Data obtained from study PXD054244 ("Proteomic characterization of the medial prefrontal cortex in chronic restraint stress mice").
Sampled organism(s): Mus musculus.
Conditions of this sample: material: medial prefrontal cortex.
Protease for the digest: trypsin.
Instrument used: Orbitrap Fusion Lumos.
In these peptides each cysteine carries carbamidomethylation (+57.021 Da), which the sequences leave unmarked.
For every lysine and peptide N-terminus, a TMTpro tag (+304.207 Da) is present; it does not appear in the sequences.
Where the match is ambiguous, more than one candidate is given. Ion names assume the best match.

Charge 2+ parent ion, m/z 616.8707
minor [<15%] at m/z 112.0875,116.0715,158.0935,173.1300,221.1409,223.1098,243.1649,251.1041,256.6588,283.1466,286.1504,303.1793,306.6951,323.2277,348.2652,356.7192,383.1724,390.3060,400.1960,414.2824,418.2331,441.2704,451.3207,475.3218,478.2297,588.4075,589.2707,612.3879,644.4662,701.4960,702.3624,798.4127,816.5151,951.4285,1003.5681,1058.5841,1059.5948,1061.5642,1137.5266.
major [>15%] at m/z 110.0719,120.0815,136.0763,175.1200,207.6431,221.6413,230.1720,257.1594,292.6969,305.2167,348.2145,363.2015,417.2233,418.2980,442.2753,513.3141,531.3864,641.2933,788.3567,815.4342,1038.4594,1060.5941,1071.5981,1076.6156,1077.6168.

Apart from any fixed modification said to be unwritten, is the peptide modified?
None to report.

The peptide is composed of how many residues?
Number of residues: 8.

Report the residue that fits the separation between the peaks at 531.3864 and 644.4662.
The separation is 113.0798, consistent with leucine or isoleucine (L/I) at residue mass 113.0841.

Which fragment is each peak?
175.1200 (y1 +R), 303.1793 (y2 +Q), 417.2233 (y3 +N), 589.2707 (y5 +GD), 702.3624 (y6 +L), 815.4342 (y7 +L), 418.2980 (b1 +I), 531.3864 (b2 +L), 644.4662 (b3 +L), 701.4960 (b4 +G), 816.5151 (b5 +D), 158.0935 (y1-NH3), 286.1504 (y2-NH3), 400.1960 (y3-NH3), 798.4127 (y7-NH3), 390.3060 (a1), 112.0875 (imm R-NH3), 305.2167 (intact tag)

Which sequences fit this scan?
ILLGDNQR (prob. 0.99)
Looks chimeric with: HAVTVSYFYDSTR (3+, m/z 617.32): 363.2015 (y3), 478.2297 (y4), 513.3141 (b2), 641.2933 (y5), 788.3567 (y6), 951.4285 (y7), 1038.4594 (y8), 1137.5266 (y9)